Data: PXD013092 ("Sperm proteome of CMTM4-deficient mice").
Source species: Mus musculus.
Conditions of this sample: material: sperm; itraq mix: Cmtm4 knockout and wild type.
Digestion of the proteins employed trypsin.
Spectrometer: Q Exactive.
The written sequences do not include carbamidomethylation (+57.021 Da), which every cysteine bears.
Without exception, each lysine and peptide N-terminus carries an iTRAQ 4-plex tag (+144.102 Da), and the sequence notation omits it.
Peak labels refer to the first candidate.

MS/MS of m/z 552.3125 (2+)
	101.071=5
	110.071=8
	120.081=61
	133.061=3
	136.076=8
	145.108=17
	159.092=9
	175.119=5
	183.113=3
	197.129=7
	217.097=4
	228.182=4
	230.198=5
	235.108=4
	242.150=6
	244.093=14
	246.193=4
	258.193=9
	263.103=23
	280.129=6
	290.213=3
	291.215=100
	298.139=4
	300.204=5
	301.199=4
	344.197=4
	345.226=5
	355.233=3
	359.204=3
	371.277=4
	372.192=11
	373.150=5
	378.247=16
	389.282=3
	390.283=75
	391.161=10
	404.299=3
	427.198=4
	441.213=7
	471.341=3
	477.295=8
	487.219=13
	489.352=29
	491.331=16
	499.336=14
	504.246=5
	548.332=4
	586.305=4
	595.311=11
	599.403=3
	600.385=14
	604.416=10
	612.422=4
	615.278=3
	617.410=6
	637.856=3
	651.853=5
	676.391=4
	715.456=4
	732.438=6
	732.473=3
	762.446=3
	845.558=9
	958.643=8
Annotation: y1 +K (291.22), y2 +V (390.28), y3 +V (489.35), b4 (615.28), y3-H2O (471.34), y4-H2O (600.39), cleaved tag (145.11)
Rank 1: EDPEVVK
P(correct): 0.98
Mods: only the fixed ones
Calculated mass: 1102.6114 Da
Precursor error: -0.8 ppm
Matched intensity: 36%
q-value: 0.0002
Source protein: Transforming growth factor beta receptor type 3 (Tgfbr3, O88393)
Location: 263-269
Measured neutral mass: 1102.610 Da
Order not fixed by the main ion series: E1-E4